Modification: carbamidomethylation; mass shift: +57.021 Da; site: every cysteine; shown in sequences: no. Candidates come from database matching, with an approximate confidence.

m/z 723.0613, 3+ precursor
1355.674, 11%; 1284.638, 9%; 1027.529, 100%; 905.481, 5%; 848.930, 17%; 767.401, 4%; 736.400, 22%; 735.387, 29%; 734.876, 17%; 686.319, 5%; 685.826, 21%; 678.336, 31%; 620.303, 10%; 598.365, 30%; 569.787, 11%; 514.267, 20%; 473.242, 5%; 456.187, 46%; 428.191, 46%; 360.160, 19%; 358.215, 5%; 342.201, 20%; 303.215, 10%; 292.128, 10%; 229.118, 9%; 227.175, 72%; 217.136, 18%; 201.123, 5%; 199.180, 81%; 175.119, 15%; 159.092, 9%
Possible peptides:
#1 LLMLDLLAEQPGHGYDLIR: good
PTMs: none
Matched intensity: 67%
Backbone bonds with an ion: 9 of 18
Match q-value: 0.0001
Protein: Transcriptional regulator, PadR family (PP_1057, Q88NZ6)
Identified fragments: y1 = 175.119; a2 = 199.180; internal-LD-28 = 201.123; b2 = 227.175; internal-LD = 229.118; internal-LDL = 342.201; b3 = 358.215; internal-MLD = 360.160; internal-LMLD = 473.242; y9^2 = 514.267; y10-17^2 = 569.787; y12^2 = 678.336; y13^2 = 734.876; y6 = 736.400; y15^2 = 848.930; y16^2 = 905.481; y9 = 1027.529; y11 = 1284.638; y12 = 1355.674

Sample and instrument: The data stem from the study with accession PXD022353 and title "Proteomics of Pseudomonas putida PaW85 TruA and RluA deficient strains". The sample originates from Pseudomonas putida KT2440. Sample conditions: strain: PaW85 (KT2440 isogenic); material: whole cells; genotype: rluA deletion; medium: M9 glucose + casamino acids; time: mid-log phase. Proteins were cut into peptides with trypsin. Source instrument: LTQ Orbitrap XL.